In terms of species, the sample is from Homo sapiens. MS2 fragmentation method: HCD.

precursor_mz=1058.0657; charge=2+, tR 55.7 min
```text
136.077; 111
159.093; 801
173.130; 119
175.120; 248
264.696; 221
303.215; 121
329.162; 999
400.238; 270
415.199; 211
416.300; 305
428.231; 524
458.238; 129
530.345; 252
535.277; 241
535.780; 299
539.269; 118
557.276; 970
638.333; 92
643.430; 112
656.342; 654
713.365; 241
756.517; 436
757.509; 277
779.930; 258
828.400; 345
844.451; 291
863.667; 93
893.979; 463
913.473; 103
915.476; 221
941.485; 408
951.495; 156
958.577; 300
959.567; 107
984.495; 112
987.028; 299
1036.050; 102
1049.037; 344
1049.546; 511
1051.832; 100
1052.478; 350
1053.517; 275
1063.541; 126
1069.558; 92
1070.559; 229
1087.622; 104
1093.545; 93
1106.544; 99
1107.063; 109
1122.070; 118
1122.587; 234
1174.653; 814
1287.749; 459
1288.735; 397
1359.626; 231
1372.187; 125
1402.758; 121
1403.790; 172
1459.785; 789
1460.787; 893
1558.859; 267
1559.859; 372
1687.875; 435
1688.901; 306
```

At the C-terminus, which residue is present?
That is lysine (K).

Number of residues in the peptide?
A total of 19 residues.

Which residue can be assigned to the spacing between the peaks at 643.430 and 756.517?
The gap amounts to 113.087; the matching residue is leucine or isoleucine (L/I) at residue mass 113.084.

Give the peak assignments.
303.22 [y2+], 416.30 [y3+], 530.35 [y4+], 643.43 [y5+], 756.52 [y6+], 958.58 [y8+], 1087.62 [y9+], 1174.65 [y10+], 1287.75 [y11+], 1402.76 [y12+], 1459.79 [y13+], 1558.86 [y14+], 779.93 [y14++], 1687.88 [y15+], 844.45 [y15++], 893.98 [y16++], 987.03 [y17++], 329.16 [b3+], 428.23 [b4+], 557.28 [b5+], 656.34 [b6+], 713.37 [b7+], 828.40 [b8+], 941.49 [b9+], 1359.63 [b13+], 539.27 [b5-H2O+], 638.33 [b6-H2O+], 400.24 [a4+], 1049.55 [precursor-NH3++], 415.20 [internal WVE], 159.09 [imm. W], 1460.79 [y13+ 13C], 1559.86 [y14+ 13C]

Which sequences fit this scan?
AAWVEVGDISESDLLNLRK
Confidence in the match: 0.99

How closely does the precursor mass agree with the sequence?
Against the calculated m/z of 1058.0577, the error is +7.6 ppm.

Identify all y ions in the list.
y2, y3, y4, y5, y6, y8, y9, y10, y11, y12, y13, y14, y15, y16 and y17.

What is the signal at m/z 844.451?
m/z 844.451 is identified as y15++, representing the last 15 residues (EVGDISESDLLNLRK), charge 2+.

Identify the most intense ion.
The ion b3+ accounts for m/z 329.162: the first 3 residues (AAW), charge 1+.